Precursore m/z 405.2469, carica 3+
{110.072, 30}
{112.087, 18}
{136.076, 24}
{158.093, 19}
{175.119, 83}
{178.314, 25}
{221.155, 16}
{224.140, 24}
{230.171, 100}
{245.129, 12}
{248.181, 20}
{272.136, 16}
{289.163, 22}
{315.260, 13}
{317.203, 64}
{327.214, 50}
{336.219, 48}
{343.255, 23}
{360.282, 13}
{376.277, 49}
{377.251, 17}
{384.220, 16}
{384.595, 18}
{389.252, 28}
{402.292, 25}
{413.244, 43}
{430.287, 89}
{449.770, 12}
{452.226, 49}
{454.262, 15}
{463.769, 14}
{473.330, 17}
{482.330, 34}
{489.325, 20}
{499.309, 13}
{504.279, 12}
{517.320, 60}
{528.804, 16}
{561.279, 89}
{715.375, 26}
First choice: (+229.16)-IRPNDTIR
Conf.: 0.99
Modified residues: a TMT 6/10/11-plex tag on the N-terminus | Calculated mass: 1212.7142 Da | Mass error: +3.9 ppm | Share of listed intensity explained: 32% | Cleavages seen: 6 of 7
Interpreted peaks: 230.171 [cleaved tag], 175.119 [y1], 413.244 [b5²⁺], 482.330 [b2-NH3], 389.252 [y3], 715.375 [y6], 343.255 [b1], 158.093 [y1-NH3], 112.087 [Imm-R-NH3], 463.769 [b6²⁺], 315.260 [a1], 504.279 [y4]

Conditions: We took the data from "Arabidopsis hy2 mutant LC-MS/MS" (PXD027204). The sample was sourced from Arabidopsis thaliana. Sample conditions: strain: Col-4; material: seedlings; genotype: wild type; medium: half-strength Murashige and Skoog, 1% sucrose, agar; fraction: 5. Digestion: trypsin. Spectra were acquired by HCD fragmentation; the instrument was Orbitrap Fusion Lumos.